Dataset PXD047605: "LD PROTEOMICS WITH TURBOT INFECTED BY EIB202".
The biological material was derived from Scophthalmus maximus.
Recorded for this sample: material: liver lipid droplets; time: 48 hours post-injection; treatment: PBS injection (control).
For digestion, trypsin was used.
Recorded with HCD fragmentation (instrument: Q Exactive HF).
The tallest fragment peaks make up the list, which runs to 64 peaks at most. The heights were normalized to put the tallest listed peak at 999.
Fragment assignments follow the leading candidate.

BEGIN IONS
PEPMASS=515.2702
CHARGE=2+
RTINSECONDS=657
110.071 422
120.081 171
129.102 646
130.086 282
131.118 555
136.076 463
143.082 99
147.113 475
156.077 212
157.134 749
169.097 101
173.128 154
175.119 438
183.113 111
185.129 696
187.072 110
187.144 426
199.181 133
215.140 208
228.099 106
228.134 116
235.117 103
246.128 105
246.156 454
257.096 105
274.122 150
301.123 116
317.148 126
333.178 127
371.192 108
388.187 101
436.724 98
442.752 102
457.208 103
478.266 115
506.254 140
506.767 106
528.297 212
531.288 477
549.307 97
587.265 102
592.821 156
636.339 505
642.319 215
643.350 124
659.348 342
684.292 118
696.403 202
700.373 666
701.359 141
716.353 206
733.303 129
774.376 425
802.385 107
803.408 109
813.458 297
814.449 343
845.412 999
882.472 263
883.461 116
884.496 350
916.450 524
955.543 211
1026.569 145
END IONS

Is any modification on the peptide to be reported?
None.

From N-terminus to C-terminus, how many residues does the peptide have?
Peptide length = 10 residues.

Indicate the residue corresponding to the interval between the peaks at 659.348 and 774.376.
Delta = 115.028; match: aspartate (D) (residue mass 115.027).

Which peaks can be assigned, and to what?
{"157.134": "a2", "175.119": "y1", "185.129": "b2", "246.156": "y2", "371.192": "b4", "531.288": "y5", "642.319": "y6-NH3", "659.348": "y6", "774.376": "y7", "845.412": "y8", "916.450": "y9"}

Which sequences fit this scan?
LAADQGLDAR (very high)
Another precursor seems to contribute: LC[Carbamidomethyl]SSAAAALGKPQDR, 3+, precursor 515.60. Ions: b2 274.122, y5 643.350, y6 700.373, y7 813.458, y8 884.496, y10 1026.569